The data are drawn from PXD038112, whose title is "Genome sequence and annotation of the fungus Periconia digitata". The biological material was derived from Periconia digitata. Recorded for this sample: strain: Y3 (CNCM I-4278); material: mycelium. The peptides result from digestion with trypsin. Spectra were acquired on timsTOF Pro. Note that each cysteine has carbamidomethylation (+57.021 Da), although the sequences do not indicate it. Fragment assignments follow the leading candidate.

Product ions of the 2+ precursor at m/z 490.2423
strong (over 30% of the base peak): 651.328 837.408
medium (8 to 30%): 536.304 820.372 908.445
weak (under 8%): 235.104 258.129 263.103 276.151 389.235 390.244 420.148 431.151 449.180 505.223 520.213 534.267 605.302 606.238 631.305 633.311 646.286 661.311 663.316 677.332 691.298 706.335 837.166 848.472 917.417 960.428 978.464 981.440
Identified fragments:
* 276.151 = y_2
* 389.235 = y_3
* 536.304 = y_4
* 651.328 = y_5
* 837.408 = y_6
* 908.445 = y_7
* 633.311 = y_5-H2O
* 820.372 = y_6-NH3
* 449.180 = int WDF
* 505.223 = int DFLE
* 520.213 = int AWDF
Rank 1: AAWDFLEK (secure)
Modifications: none; Molecular formula: C47H66N10O13; Mass error: -11.3 ppm; Intensity explained: 85%; Bonds covered: 6 of 7; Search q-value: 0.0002; From protein: NAD-dependent epimerase/dehydratase domain-containing protein (PDIGIT_LOCUS13538, A0A9W4USK6); Location: 177-184; Organism: Periconia digitata; Measured neutral mass: 978.470 Da